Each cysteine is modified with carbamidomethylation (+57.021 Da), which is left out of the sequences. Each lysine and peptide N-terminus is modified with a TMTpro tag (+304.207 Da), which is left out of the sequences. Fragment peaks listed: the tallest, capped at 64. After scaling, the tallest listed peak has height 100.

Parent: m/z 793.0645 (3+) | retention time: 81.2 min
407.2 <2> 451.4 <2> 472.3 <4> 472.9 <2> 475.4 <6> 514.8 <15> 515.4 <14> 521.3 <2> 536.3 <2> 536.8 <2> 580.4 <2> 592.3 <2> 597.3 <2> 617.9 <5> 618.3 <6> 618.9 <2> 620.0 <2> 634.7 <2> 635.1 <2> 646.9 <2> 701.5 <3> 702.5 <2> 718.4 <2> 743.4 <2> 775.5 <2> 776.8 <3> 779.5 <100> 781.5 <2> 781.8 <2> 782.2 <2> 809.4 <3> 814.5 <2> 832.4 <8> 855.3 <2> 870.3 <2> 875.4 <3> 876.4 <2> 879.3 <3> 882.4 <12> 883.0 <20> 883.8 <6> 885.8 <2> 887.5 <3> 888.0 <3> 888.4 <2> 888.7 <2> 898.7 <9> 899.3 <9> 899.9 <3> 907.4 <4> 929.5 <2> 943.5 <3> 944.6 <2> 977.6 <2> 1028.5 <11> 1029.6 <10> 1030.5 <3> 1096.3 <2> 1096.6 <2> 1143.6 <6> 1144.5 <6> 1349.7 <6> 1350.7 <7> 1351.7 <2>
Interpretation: GIPELEQYDPPELADSSGR
P(correct): 90%
Modified residues: only the fixed ones
Chemical formula: C97[13C]7H162N24[15N]2O37
Monoisotopic mass: 2376.1770 Da
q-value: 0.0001
Taxon: Homo sapiens
Order not shown by the fragments: G1-I2, P3-E4, L5-E6, Q7-Y8, P10-R19
Peak annotations: 1028.5 -> y10+, 514.8 -> y10++, 1143.6 -> y11+, 475.4 -> b2+, 701.5 -> b4+, 943.5 -> b6+, 1349.7 -> b9+, 702.5 -> b4+ iso1, 944.6 -> b6+ iso1

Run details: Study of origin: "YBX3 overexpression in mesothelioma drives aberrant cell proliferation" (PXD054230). The specimen is from Homo sapiens. Sample details: material: cultured cells; mixed conditions: mesothelioma patient-derived cell lines 7T, 8T, 13T and healthy primary control cells. Peptides were produced with trypsin as the protease. Acquisition details: instrument Orbitrap Fusion Lumos, fragmentation CID. Low-resolution MS/MS; allow 0.5 m/z on fragment masses.